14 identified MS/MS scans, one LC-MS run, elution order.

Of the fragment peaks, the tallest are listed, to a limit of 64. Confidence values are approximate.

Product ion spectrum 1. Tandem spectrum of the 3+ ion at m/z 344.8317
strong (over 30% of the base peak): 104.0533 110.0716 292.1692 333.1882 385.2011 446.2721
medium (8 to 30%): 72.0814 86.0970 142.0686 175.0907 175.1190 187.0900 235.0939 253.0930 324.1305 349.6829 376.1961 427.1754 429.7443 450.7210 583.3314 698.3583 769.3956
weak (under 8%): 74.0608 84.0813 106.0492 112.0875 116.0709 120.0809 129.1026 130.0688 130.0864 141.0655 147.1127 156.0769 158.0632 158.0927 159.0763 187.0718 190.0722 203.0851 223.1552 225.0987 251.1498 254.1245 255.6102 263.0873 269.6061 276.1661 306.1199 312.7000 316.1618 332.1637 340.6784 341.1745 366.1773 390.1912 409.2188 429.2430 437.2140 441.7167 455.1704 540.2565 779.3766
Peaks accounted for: y1 +R at 175.1190, y2 +T at 276.1661, y3 +G at 333.1882, y4 +I at 446.2721, y5 +H at 583.3314, y5²⁺ at 292.1692, y6 +D at 698.3583, y6²⁺ at 349.6829, y7 +A at 769.3956, y7²⁺ at 385.2011, y8²⁺ +M at 450.7210, b2 +MM at 263.0873, y1-NH3 at 158.0927, y3-NH3 at 316.1618, y4-NH3 at 429.2430, y6-H2O²⁺ at 340.6784, y7-H2O²⁺ at 376.1961, y8-H2O²⁺ at 441.7167, a2 at 235.0939, internal GT-H2O at 141.0655, internal GT at 159.0763, internal MA-CO at 175.0907, internal AD at 187.0718, internal MA at 203.0851, internal HI-CO at 223.1552, internal DH-CO at 225.0987, internal HI at 251.1498, internal DH at 253.0930, internal ADH at 324.1305, internal DHI at 366.1773, internal HIGT at 409.2188, internal ADHI at 437.2140, internal MADH at 455.1704, imm. T at 74.0608, imm. L/I at 86.0970, imm. M at 104.0533, imm. H at 110.0716, imm. R-NH3 at 112.0875
Proposed peptide: MMADHIGTR picked at isotope +1 [99%]
Modifications: none; Taxon: Segatella baroniae; Observed mass: 1031.473 Da (M+1 peak)

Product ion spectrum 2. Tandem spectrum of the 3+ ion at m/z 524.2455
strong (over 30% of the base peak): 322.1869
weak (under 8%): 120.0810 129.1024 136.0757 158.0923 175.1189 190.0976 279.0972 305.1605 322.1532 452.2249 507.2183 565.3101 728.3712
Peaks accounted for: y1 +R at 175.1189, y3 +YN at 452.2249, y4 +L at 565.3101, y5 +Y at 728.3712, y1-NH3 at 158.0923, imm. Y at 136.0757
Proposed peptide: THQTENMYLYNR picked at isotope +1 [90%]
Modifications: none; Taxon: Segatella baroniae; Observed mass: 1569.715 Da (M+1 peak)

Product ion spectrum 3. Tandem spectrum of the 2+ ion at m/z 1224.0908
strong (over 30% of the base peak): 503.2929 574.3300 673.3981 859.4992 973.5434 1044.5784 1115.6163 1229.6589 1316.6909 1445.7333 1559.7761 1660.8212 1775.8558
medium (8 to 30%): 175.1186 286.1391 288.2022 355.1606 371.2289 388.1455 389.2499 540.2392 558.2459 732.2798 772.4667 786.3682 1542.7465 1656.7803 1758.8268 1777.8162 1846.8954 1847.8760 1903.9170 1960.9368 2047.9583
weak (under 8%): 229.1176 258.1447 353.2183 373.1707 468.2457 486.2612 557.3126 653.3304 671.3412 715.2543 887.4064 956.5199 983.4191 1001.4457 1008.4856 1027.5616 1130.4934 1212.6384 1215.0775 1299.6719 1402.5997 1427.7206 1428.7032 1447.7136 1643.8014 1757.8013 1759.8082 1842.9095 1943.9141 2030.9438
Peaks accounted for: y1 +R at 175.1186, y2 +L at 288.2022, y3 +T at 389.2499, y4 +N at 503.2929, y5 +A at 574.3300, y6 +V at 673.3981, y7 +V at 772.4667, y8 +S at 859.4992, y9 +N at 973.5434, y10 +A at 1044.5784, y11 +A at 1115.6163, y12 +N at 1229.6589, y13 +S at 1316.6909, y14 +E at 1445.7333, y15 +N at 1559.7761, y16 +T at 1660.8212, y17 +D at 1775.8558, y18 +A at 1846.8954, y19 +G at 1903.9170, y20 +G at 1960.9368, y21 +S at 2047.9583, b2 +ID at 229.1176, b3 +G at 286.1391, b8 at 671.3412, b9 +D at 786.3682, b10 +T at 887.4064, b11 +N at 1001.4457, b12 +E at 1130.4934, b15 +SNA at 1402.5997, y9-NH3 at 956.5199, y10-NH3 at 1027.5616, y12-NH3 at 1212.6384, y13-NH3 at 1299.6719, y14-H2O at 1427.7206, y14-NH3 at 1428.7032, y15-NH3 at 1542.7465, y16-NH3 at 1643.8014, y17-NH3 at 1758.8268, y21-NH3 at 2030.9438, b5-H2O at 468.2457, b8-H2O at 653.3304, a3 at 258.1447, p-NH3²⁺ at 1215.0775, internal DGLS at 373.1707
Proposed peptide: IDGLSGGADTNESNAANSVVANTLR picked at isotope +1 [99%]
Modifications: none; Taxon: Segatella baroniae; Observed mass: 2446.167 Da (M+1 peak)

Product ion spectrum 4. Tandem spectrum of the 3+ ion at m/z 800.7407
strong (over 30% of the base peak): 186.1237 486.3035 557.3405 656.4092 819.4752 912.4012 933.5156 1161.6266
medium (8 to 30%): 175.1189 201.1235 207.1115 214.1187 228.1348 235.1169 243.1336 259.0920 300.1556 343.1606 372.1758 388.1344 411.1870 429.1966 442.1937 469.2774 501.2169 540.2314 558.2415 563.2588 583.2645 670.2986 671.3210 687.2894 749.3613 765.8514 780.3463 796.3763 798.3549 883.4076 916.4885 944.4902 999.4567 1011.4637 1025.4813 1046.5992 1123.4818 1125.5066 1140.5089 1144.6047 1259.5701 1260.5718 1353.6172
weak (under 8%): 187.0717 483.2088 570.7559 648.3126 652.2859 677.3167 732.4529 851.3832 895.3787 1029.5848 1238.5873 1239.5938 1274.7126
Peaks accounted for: y1 +R at 175.1189, y4 +PIT at 486.3035, y5 +A at 557.3405, y6 +V at 656.4092, y7 +Y at 819.4752, y8 +N at 933.5156, y9 +L at 1046.5992, y10 +D at 1161.6266, y11 +I at 1274.7126, b2 +NV at 214.1187, b8 at 796.3763, b9 +S at 883.4076, b10 +Q at 1011.4637, b11 +N at 1125.5066, b11²⁺ at 563.2588, b12 +I at 1238.5873, b13 +D at 1353.6172, b13²⁺ at 677.3167, y4-NH3 at 469.2774, y8-NH3 at 916.4885, y10-NH3 at 1144.6047, a2 at 186.1237, internal NI at 228.1348, internal PH at 235.1169, internal NID at 343.1606, internal PHSGGF at 583.2645, b12 13C at 1239.5938
Proposed peptide: NVPHSGGFSQNIDLNYVAPITR picked at isotope +1 [99%]
Modifications: none; Taxon: Segatella baroniae; Observed mass: 2399.200 Da (M+1 peak)

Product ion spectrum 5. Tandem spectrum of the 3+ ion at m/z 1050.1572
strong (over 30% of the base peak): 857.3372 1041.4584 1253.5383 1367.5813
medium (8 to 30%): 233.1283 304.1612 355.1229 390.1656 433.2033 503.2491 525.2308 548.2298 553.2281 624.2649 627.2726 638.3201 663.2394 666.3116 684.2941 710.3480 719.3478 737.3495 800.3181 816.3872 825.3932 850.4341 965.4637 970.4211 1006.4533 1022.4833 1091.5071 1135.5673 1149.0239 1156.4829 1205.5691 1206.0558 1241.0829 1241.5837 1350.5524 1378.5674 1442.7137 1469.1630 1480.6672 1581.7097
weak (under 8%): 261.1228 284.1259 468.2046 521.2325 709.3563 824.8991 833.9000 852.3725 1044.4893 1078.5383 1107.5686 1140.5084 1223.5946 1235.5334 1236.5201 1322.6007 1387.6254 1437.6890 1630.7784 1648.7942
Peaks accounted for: y2 +ER at 304.1612, y3 +E at 433.2033, y4 +D at 548.2298, y6 +HD at 800.3181, y7 +G at 857.3372, y8 +L at 970.4211, y9 +A at 1041.4584, y9²⁺ at 521.2325, y10 +D at 1156.4829, y11 +P at 1253.5383, y11²⁺ at 627.2726, y12 +N at 1367.5813, y12²⁺ at 684.2941, y13 +I at 1480.6672, y14 +T at 1581.7097, y18²⁺ at 1006.4533, y20²⁺ +GI at 1091.5071, y21²⁺ +D at 1149.0239, y22²⁺ +L at 1205.5691, y23²⁺ +A at 1241.0829, y24²⁺ +Y at 1322.6007, b4 at 503.2491, b5 +Y at 666.3116, b6 +A at 737.3495, b7 +L at 850.4341, b8 +D at 965.4637, b9 +G at 1022.4833, b10 +I at 1135.5673, b13 +SNT at 1437.6890, y11-H2O at 1235.5334, y11-NH3 at 1236.5201, y12-NH3 at 1350.5524, y21-NH3²⁺ at 1140.5084, b15-H2O at 1648.7942, a5 at 638.3201, a6 at 709.3563, a10 at 1107.5686, internal PY-CO at 233.1283, internal PY at 261.1228, internal PDA at 284.1259, internal PYE at 390.1656, internal PYEY at 553.2281, internal PYEYA at 624.2649, y23²⁺ 13C at 1241.5837
Proposed peptide: LPYEYALDGISNTQTINPDALGHDDEER picked at isotope +2 [98%]
Modifications: none; Taxon: Segatella baroniae; Observed mass: 3147.450 Da (M+2 peak)

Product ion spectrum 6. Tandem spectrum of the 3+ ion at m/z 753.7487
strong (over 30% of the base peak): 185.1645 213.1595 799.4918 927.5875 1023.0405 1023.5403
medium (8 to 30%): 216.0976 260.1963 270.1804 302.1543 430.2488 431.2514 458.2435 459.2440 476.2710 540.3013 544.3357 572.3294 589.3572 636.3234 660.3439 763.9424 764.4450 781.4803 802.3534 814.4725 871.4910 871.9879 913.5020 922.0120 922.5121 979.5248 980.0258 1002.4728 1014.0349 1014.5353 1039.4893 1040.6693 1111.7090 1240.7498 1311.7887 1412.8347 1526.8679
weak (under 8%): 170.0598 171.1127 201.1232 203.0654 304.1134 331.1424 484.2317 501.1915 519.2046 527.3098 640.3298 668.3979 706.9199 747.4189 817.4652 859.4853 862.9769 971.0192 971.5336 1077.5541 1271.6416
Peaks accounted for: y2 +IK at 260.1963, y4 +SE at 476.2710, y5 +L at 589.3572, y7 +PI at 799.4918, y8 +K at 927.5875, y9 +L at 1040.6693, y10 +A at 1111.7090, y11 +E at 1240.7498, y12 +A at 1311.7887, y13 +T at 1412.8347, y13²⁺ at 706.9199, y14 +N at 1526.8679, y14²⁺ at 763.9424, y15²⁺ +T at 814.4725, y16²⁺ +N at 871.4910, y17²⁺ +T at 922.0120, y18²⁺ +D at 979.5248, y19²⁺ +S at 1023.0405, b2 +VL at 213.1595, y4-NH3 at 459.2440, y5-NH3 at 572.3294, y7-H2O at 781.4803, y16-NH3²⁺ at 862.9769, y17-NH3²⁺ at 913.5020, y18-NH3²⁺ at 971.0192, y19-H2O²⁺ at 1014.0349, y19-NH3²⁺ at 1014.5353, a2 at 185.1645, internal LS at 201.1232, internal SD at 203.0654, internal TN at 216.0976, internal SDT at 304.1134, internal PILSE at 540.3013, y14²⁺ 13C at 764.4450, y16²⁺ 13C at 871.9879, y17²⁺ 13C at 922.5121, y18²⁺ 13C at 980.0258, y19²⁺ 13C at 1023.5403
Proposed peptide: VLSDTNTNTAEALKPILSEIK picked at isotope +2 [99%]
Modifications: none; Taxon: Segatella baroniae; Observed mass: 2258.224 Da (M+2 peak)

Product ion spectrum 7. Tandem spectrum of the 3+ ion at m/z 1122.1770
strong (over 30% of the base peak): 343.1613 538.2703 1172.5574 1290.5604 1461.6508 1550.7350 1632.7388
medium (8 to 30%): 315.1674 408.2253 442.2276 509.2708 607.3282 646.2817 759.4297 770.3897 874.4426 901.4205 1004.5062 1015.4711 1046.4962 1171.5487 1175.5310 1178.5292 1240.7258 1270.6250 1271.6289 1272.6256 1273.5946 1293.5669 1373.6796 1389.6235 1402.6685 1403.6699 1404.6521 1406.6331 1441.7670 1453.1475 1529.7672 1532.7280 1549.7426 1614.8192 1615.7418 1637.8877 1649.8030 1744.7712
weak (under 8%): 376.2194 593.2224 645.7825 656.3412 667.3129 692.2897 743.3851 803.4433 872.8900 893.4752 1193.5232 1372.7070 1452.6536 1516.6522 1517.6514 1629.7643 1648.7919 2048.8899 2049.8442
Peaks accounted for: y3 +FNK at 408.2253, y4 +T at 509.2708, y5 +F at 656.3412, y6 +N at 770.3897, y7 +M at 901.4205, y8 +N at 1015.4711, y9 +Y at 1178.5292, y10 +D at 1293.5669, y11 +L at 1406.6331, y13 +PE at 1632.7388, y17 at 2048.8899, y25²⁺ at 1461.6508, b3 +NDI at 343.1613, b4 +V at 442.2276, b13 at 1372.7070, y11-NH3 at 1389.6235, y12-H2O at 1517.6514, y13-NH3 at 1615.7418, y25-H2O²⁺ at 1452.6536, y25-NH3²⁺ at 1453.1475, a3 at 315.1674
Proposed peptide: NDIVPPTINHVDGDEDPELDYNMNFTFNK picked at isotope +1 [99%]
Modifications: none; Taxon: Segatella baroniae; Observed mass: 3363.509 Da (M+1 peak)

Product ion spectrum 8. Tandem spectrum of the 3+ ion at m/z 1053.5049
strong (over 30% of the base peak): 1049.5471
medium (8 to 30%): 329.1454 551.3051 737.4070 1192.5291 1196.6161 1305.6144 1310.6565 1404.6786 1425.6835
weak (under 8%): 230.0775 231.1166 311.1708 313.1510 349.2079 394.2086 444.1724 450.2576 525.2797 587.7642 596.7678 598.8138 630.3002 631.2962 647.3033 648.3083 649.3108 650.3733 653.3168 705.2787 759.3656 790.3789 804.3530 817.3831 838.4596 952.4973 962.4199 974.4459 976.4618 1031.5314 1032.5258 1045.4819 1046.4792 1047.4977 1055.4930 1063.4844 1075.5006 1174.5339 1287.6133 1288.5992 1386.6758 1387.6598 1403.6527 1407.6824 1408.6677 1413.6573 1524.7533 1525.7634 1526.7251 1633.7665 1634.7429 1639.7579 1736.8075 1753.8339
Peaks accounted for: y3 +TTK at 349.2079, y4 +T at 450.2576, y5 +T at 551.3051, y6 +V at 650.3733, y7 +S at 737.4070, y8 +T at 838.4596, y9 +N at 952.4973, y10 +P at 1049.5471, y10²⁺ at 525.2797, y11 +F at 1196.6161, y11²⁺ at 598.8138, y12 +N at 1310.6565, y13 +D at 1425.6835, y14 +V at 1524.7533, y15 +D at 1639.7579, y16 +N at 1753.8339, y25²⁺ at 1413.6573, b2 +VM at 231.1166, b7 at 790.3789, b8 +W at 976.4618, b9 +S at 1063.4844, b10 +E at 1192.5291, b10²⁺ at 596.7678, b11 +I at 1305.6144, b11²⁺ at 653.3168, b12 +V at 1404.6786, b14 +ND at 1633.7665, b14²⁺ at 817.3831, y10-H2O at 1031.5314, y10-NH3 at 1032.5258, y13-H2O at 1407.6824, y13-NH3 at 1408.6677, y16-NH3 at 1736.8075, b9-H2O at 1045.4819, b9-NH3 at 1046.4792, b10-H2O at 1174.5339, b10-H2O²⁺ at 587.7642, b11-H2O at 1287.6133, b11-NH3 at 1288.5992, b12-H2O at 1386.6758, b12-NH3 at 1387.6598, p-NH3³⁺ at 1047.4977, internal ND at 230.0775, internal PNT at 313.1510, internal VND at 329.1454, internal NDVD at 444.1724, y14 13C at 1525.7634
Proposed peptide: VMTTNKDWSEIVNDVDNFPNTSVTTTTK picked at isotope +1 [99%]
Modifications: none; Taxon: Segatella baroniae; Observed mass: 3157.493 Da (M+1 peak)

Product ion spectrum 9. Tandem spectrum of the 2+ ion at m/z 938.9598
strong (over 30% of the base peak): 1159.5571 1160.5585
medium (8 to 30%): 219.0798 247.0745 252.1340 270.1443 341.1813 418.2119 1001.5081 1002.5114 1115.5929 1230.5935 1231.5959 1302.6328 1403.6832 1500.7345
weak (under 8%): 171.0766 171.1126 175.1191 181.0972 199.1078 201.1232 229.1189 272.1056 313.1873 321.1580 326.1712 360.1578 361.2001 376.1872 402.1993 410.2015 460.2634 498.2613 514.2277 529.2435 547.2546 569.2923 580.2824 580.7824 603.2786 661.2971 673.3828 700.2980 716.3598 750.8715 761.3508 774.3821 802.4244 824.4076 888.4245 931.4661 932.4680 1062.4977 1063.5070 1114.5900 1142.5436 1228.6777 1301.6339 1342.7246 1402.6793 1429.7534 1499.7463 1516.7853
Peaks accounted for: y1 +R at 175.1191, y2 +W at 361.2001, y3 +V at 460.2634, y5 +NV at 673.3828, y6 +E at 802.4244, y7 +E at 931.4661, y8 +M at 1062.4977, y9 +P at 1159.5571, y9²⁺ at 580.2824, y10 +A at 1230.5935, y11 +A at 1301.6339, y12 +T at 1402.6793, y13 +P at 1499.7463, b2 +LD at 229.1189, b3 +F at 376.1872, b7 at 716.3598, y9-NH3 at 1142.5436, a2 at 201.1232, internal PTA-H2O at 252.1340, internal PTA at 270.1443, internal NVV at 313.1873, internal PTAA at 341.1813, internal DFP at 360.1578, internal PMEENV at 700.2980, y9²⁺ 13C at 580.7824, y7 13C at 932.4680, y8 13C at 1063.5070, y9 13C at 1160.5585, y10 13C at 1231.5959, y11 13C at 1302.6328, y12 13C at 1403.6832
Proposed peptide: LDFPTAAPMEENVVWR picked at isotope +2 [99%]
Modifications: none; Taxon: Segatella baroniae; Observed mass: 1875.905 Da (M+2 peak)

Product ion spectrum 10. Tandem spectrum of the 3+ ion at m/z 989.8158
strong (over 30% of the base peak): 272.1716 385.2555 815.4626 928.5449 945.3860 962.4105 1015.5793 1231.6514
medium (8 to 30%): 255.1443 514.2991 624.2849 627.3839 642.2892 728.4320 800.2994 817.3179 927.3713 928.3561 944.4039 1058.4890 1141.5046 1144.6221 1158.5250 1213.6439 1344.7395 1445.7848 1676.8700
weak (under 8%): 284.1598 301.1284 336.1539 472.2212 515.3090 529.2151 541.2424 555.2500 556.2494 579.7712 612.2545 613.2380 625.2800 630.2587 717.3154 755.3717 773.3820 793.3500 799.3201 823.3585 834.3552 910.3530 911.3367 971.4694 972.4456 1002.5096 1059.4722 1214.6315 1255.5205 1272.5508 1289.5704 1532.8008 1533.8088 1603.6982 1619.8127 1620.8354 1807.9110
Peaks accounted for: y2 +PR at 272.1716, y3 +I at 385.2555, y4 +E at 514.2991, y5 +L at 627.3839, y6 +T at 728.4320, y7 +S at 815.4626, y8 +I at 928.5449, y9 +S at 1015.5793, y10 +E at 1144.6221, y11 +S at 1231.6514, y12 +I at 1344.7395, y13 +T at 1445.7848, y16 +GSS at 1676.8700, y17 +M at 1807.9110, y19²⁺ +PV at 1002.5096, b2 +WN at 301.1284, b4 +NN at 529.2151, b5 +T at 630.2587, b7 +GF at 834.3552, b8 +Q at 962.4105, b9 +P at 1059.4722, b10 +V at 1158.5250, b11 +M at 1289.5704, y2-NH3 at 255.1443, y11-H2O at 1213.6439, y11-NH3 at 1214.6315, b5-H2O at 612.2545, b5-NH3 at 613.2380, b7-NH3 at 817.3179, b8-H2O at 944.4039, b8-NH3 at 945.3860, b10-NH3 at 1141.5046, b11-NH3 at 1272.5508, b15-H2O at 1603.6982, internal PVMGS at 472.2212
Proposed peptide: WNNNTGFQPVMGSSTISESISTLEIPR picked at isotope +2 [99%]
Modifications: none; Taxon: Segatella baroniae; Observed mass: 2966.426 Da (M+2 peak)

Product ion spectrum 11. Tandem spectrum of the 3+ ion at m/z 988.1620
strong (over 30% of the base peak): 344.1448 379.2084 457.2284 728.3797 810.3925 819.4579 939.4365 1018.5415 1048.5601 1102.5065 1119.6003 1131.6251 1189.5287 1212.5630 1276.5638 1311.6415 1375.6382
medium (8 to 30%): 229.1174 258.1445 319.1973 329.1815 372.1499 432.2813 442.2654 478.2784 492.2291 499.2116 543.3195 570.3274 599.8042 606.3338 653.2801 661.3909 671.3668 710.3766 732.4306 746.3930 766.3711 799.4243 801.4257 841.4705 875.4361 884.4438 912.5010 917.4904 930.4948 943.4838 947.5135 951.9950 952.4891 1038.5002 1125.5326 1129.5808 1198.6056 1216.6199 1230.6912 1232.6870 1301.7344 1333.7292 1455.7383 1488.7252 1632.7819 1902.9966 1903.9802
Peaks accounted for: y3 +GFR at 379.2084, y4 +V at 478.2784, y5 +Q at 606.3338, y7 +GM(+15.99) at 810.3925, y8 +E at 939.4365, y9 +Y at 1102.5065, y10 +S at 1189.5287, y11 +S at 1276.5638, y12 +V at 1375.6382, y13 +L at 1488.7252, y15 +GS at 1632.7819, b3 +SIG at 258.1445, b4 +A at 329.1815, b5 +L at 442.2654, b6 +T at 543.3195, b12 at 1129.5808, b13 +S at 1216.6199, y7-CH4SO at 746.3930, y8-CH4SO at 875.4361, y9-CH4SO at 1038.5002, y10-CH4SO at 1125.5326, y11-CH4SO at 1212.5630, y12-CH4SO at 1311.6415, b10-H2O at 884.4438, b13-H2O at 1198.6056, b16-H2O at 1455.7383
Proposed peptide: SIGALTGNSTLNSLGSLVSSYEGM(+15.99)QVGFR picked at isotope +1 [99%]
Modifications: oxidation on M24; Taxon: Segatella baroniae; Observed mass: 2961.464 Da (M+1 peak)

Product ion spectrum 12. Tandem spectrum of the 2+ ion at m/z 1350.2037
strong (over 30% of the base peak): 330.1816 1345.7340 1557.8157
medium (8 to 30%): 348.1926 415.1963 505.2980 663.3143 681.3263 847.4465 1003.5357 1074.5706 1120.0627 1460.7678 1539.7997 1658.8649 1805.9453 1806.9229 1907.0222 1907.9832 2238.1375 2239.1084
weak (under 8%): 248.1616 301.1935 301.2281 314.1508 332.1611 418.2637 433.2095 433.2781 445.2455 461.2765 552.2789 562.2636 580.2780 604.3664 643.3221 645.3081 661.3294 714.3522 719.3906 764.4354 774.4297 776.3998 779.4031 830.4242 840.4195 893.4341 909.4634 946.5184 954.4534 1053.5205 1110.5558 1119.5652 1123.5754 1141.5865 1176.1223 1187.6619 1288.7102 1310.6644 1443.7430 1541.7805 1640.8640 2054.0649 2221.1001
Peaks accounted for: y2 +TK at 248.1616, y4 +GI at 418.2637, y5 +S at 505.2980, y6 +V at 604.3664, y7 +D at 719.3906, y8 +Q at 847.4465, y9 +V at 946.5184, y10 +G at 1003.5357, y11 +A at 1074.5706, y12 +L at 1187.6619, y13 +T at 1288.7102, y14 +G at 1345.7340, y15 +N(+0.98) at 1460.7678, y16 +P at 1557.8157, y16²⁺ at 779.4031, y17 +T at 1658.8649, y18 +F at 1805.9453, y20 +FT at 2054.0649, y22 +PS at 2238.1375, y22²⁺ at 1119.5652, y23²⁺ +L at 1176.1223, b3 +LSF at 348.1926, b4 +L at 461.2765, b10 at 1141.5865, y8-NH3 at 830.4242, y15-NH3 at 1443.7430, y16-H2O at 1539.7997, y17-H2O at 1640.8640, y22-NH3 at 2221.1001, y22-H2O²⁺ at 1110.5558, b3-H2O at 330.1816, b7-H2O at 774.4297, b10-H2O at 1123.5754, a4 at 433.2781, internal PSF-H2O at 314.1508, internal PSF at 332.1611, internal PSFT at 433.2095, internal SFLP at 445.2455, internal PSFTF at 580.2780, internal PSFTFT at 681.3263, y22²⁺ 13C at 1120.0627
Proposed peptide: LSFLPSFTFTPN(+0.98)GTLAGVQDVSGITK picked at isotope +1 [90%]
Modifications: deamidation on N12; Taxon: Segatella baroniae; Observed mass: 2698.393 Da (M+1 peak)

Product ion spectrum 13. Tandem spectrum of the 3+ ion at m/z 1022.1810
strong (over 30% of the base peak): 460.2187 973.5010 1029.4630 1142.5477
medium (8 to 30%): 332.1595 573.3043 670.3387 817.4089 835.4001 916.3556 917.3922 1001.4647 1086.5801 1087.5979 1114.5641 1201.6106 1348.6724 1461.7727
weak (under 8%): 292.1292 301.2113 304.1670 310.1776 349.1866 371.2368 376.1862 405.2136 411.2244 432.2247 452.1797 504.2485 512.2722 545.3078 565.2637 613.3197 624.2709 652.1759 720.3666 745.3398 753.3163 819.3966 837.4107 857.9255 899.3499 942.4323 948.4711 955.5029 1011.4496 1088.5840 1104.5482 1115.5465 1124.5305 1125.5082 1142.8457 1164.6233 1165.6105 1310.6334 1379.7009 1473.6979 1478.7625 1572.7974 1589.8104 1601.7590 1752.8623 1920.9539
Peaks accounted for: y2 +YK at 310.1776, y3 +T at 411.2244, y4 +T at 512.2722, y5 +T at 613.3197, y6 +G at 670.3387, y7 +F at 817.4089, y9 +GV at 973.5010, y10 +I at 1086.5801, y11 +D at 1201.6106, y12 +F at 1348.6724, y13 +L at 1461.7727, y14 +Q at 1589.8104, y15 +Y at 1752.8623, y17 +PA at 1920.9539, b6 at 624.2709, b7 +E at 753.3163, b9 +YL at 1029.4630, b10 +I at 1142.5477, b12 +PA at 1310.6334, b13 +Y at 1473.6979, b14 +Q at 1601.7590, b15²⁺ +L at 857.9255, y14-NH3 at 1572.7974, b8-NH3 at 899.3499, b9-H2O at 1011.4496, b10-H2O at 1124.5305, b10-NH3 at 1125.5082, b20-H2O²⁺ at 1114.5641, a9 at 1001.4647, internal YQ at 292.1292, internal GVF at 304.1670, internal PAY at 332.1595, internal LFD at 376.1862, internal YQL at 405.2136, internal PAYQ at 460.2187, internal QLFD at 504.2485, internal PAYQL at 573.3043, internal PAYQLF at 720.3666
Proposed peptide: SLNHGDEYLIPAYQLFDIGVFGTTTYK picked at isotope +2 [99%]
Modifications: none; Taxon: Segatella baroniae; Observed mass: 3063.521 Da (M+2 peak)

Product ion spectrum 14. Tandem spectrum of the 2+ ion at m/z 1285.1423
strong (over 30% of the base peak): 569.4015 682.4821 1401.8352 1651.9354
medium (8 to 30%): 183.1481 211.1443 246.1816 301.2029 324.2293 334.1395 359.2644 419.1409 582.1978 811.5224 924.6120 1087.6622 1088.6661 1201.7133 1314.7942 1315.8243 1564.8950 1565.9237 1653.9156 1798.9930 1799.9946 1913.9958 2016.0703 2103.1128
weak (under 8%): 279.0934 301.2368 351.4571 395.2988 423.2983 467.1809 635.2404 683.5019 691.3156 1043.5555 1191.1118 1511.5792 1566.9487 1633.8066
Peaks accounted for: y2 +VK at 246.1816, y3 +I at 359.2644, y5 +PL at 569.4015, y6 +L at 682.4821, y7 +E at 811.5224, y8 +L at 924.6120, y9 +Y at 1087.6622, y10 +N at 1201.7133, y11 +L at 1314.7942, y12 +S at 1401.8352, y13 +Y at 1564.8950, y14 +S at 1651.9354, y15 +F at 1798.9930, y16 +D at 1913.9958, b4 at 467.1809, b3-H2O at 334.1395, internal LP-CO at 183.1481, internal LP at 211.1443, internal LPL at 324.2293, internal N(+0.98)STD at 419.1409, internal PLIV at 423.2983, y9 13C at 1088.6661, y15 13C at 1799.9946
Proposed peptide: STYN(+0.98)STDFSYSLNYLELPLIVK picked at isotope +1 [90%]
Modifications: deamidation on N4; Taxon: Segatella baroniae; Observed mass: 2568.270 Da (M+1 peak)

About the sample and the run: Sample source (organism): Segatella baroniae B14. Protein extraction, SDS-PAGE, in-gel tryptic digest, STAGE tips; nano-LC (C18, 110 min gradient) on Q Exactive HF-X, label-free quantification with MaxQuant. Sample details: strain: B14; material: cells; medium: M2-B. Proteins were cut into peptides with trypsin. Note that fragmentation was by HCD.